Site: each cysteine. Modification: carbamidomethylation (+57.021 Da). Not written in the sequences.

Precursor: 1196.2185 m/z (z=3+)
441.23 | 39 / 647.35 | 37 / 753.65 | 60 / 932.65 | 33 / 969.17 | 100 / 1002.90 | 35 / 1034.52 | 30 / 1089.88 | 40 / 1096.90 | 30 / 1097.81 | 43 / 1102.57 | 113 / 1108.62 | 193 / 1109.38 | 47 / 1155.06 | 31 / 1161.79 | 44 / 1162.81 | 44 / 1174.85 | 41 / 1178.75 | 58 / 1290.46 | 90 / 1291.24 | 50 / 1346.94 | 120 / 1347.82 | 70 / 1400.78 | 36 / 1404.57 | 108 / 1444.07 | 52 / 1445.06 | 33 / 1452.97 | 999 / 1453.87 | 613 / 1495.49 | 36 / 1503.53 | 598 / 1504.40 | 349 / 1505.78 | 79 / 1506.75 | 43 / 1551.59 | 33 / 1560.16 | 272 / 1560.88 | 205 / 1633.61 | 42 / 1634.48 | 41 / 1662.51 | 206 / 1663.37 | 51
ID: TYGFLTPDLWAETEVSRDPTDEHSEFLSMGR
Confidence in the match: 90%
Elemental formula: C158H232N40O54S
Calculated monoisotopic mass: 3585.6358 Da
Mass error: -0.6 ppm
Protein: Small ribosomal subunit protein uS5 (Tb10.61.1960, Q388D3)
Residues: 231-261
Species: Trypanosoma brucei
Neutral mass: 3585.634 Da
Interpreted peaks: y25++ (1452.97) | y26++ (1503.53) | y27++ or b27-H2O++ (1560.16) | y29+++ (1108.62) | y23++ (1346.94) | y29-H2O+++ or y29-NH3+++ (1102.57) | y24++ (1404.57) | y25+++ (969.17) | y22++ or y11-NH3 (1290.46) | y13 (1505.78) | y20++ (1161.79) | y13 isotope (1506.75) | y28++ (1633.61) | a4 (441.23) | y16++ (932.65) | y19++ (1096.90)

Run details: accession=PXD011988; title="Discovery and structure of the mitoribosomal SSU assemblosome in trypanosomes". The sample was sourced from Trypanosoma brucei brucei TREU927. Conditions of this sample: strain: TREU927; material: affinity-purified mitoribosomal small subunit assembly intermediate. enzyme=trypsin. Instrument: LTQ Orbitrap Elite. Expect fragment mass errors of up to 0.5 m/z.